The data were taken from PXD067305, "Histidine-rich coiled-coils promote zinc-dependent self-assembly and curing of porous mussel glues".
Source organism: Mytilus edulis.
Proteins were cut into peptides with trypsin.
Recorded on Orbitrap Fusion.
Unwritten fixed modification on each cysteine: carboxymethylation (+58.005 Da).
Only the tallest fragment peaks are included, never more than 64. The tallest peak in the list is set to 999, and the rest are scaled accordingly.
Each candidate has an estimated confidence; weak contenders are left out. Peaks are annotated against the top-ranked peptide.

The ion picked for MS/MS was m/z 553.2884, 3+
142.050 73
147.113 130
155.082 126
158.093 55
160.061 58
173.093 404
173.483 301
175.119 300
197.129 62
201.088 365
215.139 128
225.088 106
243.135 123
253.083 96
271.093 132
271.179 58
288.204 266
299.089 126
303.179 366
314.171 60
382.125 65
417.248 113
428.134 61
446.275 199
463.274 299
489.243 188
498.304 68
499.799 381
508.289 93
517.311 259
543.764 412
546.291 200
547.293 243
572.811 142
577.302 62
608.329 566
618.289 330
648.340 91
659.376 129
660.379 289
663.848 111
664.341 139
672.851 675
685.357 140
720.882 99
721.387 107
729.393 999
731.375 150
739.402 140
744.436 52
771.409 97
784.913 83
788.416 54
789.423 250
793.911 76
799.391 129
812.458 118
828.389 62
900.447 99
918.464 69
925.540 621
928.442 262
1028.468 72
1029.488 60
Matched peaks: y1 +R = 175.119; y2 +L = 288.204; y4 +SA = 446.275; y5 +A = 517.311; y7 +NL = 744.436; y9++ +RD = 508.289; y10++ +E = 572.811; y11++ +A = 608.329; y12++ +E = 672.851; y13++ +L = 729.393; y14++ +Q[+0.9840] = 793.911; b2 +AQ[+0.9840] = 201.088; b3 +L = 314.171; b7 = 799.391; b9 +DN = 1028.468; y1-NH3 = 158.093; y2-NH3 = 271.179; y12-H2O++ = 663.848; y12-NH3++ = 664.341; y13-NH3++ = 720.882; y14-H2O++ = 784.913; a2 = 173.093; parent-H2O+++ = 547.293; internal Q[+0.9840]L-CO = 215.139; internal Q[+0.9840]L = 243.135; y13-NH3++ 13C = 721.387
Candidate sequences:
- AQ[+0.9840]LEAERDNLASALR	0.99
PTMs: deamidation on Q2
Molecular formula: C68H116N22O26
Precursor error: +0.2 ppm
Bonds covered: 13 of 14
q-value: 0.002
Protein: Paramyosin (MEDL_24660, A0A8S3RM96)
Location: 457-471
Taxon: Mytilus edulis
Precursor neutral mass: 1656.843 Da
Order taken from the database: S12-A13